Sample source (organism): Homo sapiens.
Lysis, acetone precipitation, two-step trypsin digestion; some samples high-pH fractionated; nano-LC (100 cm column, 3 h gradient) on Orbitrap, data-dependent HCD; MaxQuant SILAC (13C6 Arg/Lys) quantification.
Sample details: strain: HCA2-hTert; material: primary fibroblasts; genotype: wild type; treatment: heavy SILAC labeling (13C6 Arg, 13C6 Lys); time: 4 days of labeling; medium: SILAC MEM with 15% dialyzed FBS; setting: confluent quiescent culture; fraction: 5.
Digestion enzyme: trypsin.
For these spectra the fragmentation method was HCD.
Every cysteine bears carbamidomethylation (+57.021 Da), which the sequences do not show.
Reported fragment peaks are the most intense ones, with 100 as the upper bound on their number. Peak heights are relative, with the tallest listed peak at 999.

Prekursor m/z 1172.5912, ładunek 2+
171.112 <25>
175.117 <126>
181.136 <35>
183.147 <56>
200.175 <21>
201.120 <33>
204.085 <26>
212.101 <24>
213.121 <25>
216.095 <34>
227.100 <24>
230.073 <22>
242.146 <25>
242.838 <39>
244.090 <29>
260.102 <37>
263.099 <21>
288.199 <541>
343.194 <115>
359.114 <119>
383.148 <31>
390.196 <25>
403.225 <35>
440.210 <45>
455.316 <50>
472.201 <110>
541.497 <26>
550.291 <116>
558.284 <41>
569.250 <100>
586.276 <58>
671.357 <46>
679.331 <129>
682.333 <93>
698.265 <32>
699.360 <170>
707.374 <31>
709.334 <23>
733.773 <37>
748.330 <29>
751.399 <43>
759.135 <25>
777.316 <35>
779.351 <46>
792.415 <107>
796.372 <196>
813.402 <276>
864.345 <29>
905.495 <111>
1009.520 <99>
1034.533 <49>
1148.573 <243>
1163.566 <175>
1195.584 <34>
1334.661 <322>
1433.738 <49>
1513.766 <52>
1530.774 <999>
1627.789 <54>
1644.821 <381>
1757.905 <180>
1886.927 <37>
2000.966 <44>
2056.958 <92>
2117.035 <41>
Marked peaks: 1530.774: y12 | 288.199: y2 | 1644.821: y13 | 1334.661: y10 | 813.402: b7 | 1148.573: y9 | 796.372: b7-NH3 | 1757.905: y14 | 1163.566: precursor-NH3 2+ | 699.360: b6 | 679.331: y5 | 175.117: y1 | 359.114: internal DNE | 550.291: y4 | 343.194: b3 | 905.495: y7 | 472.201: internal DNEL | 792.415: y6 | 569.250: b5-NH3 | 1009.520: b9 | 682.333: b6-NH3 | 586.276: b5 | 1627.789: y13-NH3 | 1513.766: y12-NH3 | 1433.738: y11 | 1034.533: y8 | 440.210: b4-NH3 | 2000.966: y16 | 558.284: a5 | 1886.927: y15 | 403.225: y3 | 1195.584: b10 | 216.095: internal NE-CO | 244.090: internal NE | 390.196: internal LEF | 212.101: internal NP | 230.073: internal DN | 200.175: a2 | 263.099: internal FD
Peptide candidates: {"KVDNELNPVWNEILEFDLR with an M+1 precursor": "90%"}
PTMs: none; Theoretical neutral mass: 2342.1907 Da; Bonds covered: 16 of 18; From protein: Myoferlin (MYOF, Q9NZM1); Protein's organism: Homo sapiens